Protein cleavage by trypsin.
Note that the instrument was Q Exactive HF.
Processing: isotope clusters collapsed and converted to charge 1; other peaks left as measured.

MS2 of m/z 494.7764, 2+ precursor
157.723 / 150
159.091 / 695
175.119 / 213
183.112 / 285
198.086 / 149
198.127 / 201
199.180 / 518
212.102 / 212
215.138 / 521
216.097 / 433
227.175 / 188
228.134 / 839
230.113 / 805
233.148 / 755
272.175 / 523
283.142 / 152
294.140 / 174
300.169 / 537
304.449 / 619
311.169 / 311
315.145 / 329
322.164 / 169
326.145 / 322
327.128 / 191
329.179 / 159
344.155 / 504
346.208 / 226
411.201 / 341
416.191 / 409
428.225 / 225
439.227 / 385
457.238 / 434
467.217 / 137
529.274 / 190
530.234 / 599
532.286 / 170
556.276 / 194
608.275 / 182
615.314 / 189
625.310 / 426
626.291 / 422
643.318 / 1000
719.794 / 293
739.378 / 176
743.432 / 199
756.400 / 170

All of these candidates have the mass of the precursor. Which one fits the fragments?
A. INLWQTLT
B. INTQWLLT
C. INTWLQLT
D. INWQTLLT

B: INTQWLLT.

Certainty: 98%
Peak assignments: {"b5": 643.318, "b2": 228.134, "y2": 233.148, "W immonium": 159.091, "internal NTQW": 530.234, "y2-H2O": 215.138, "internal NTQ": 344.155, "b4": 457.238, "b5-H2O": 625.310, "b5-NH3": 626.291, "internal TQW": 416.191, "b4-H2O": 439.227, "internal NTQ-H2O": 326.145, "b3-H2O": 311.169, "internal QWL": 428.225, "internal TQWL": 529.274, "b6-NH3": 739.378, "b6": 756.400, "b3": 329.179}